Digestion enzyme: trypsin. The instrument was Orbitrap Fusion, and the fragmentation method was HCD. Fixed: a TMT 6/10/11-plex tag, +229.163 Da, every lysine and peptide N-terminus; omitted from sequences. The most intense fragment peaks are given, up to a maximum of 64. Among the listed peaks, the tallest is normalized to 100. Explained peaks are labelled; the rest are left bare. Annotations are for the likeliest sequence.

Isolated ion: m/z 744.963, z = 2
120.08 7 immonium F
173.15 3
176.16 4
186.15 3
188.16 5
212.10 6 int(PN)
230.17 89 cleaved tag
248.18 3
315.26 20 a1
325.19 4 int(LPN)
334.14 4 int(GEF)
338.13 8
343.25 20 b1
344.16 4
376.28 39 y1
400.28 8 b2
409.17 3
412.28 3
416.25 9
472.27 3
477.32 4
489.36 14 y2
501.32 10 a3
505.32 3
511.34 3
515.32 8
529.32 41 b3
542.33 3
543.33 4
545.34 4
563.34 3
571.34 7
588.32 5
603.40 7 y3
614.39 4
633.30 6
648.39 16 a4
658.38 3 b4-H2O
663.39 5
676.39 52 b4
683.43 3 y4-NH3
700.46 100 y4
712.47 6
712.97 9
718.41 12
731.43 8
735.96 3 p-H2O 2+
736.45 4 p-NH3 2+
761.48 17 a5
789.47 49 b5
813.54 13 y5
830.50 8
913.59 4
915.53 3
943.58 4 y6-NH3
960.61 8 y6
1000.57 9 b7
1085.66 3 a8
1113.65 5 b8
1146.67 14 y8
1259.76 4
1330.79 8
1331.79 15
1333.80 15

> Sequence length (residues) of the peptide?
9 residues long.

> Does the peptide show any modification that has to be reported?
No modification to report.

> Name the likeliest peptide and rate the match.
IGEFLPNLK
Assignment confidence: 0.99
Not ruled out: none

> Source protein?
Golgi-specific brefeldin A-resistance guanine nucleotide exchange factor 1 (garz, A1Z8W8), residues 1650 to 1658.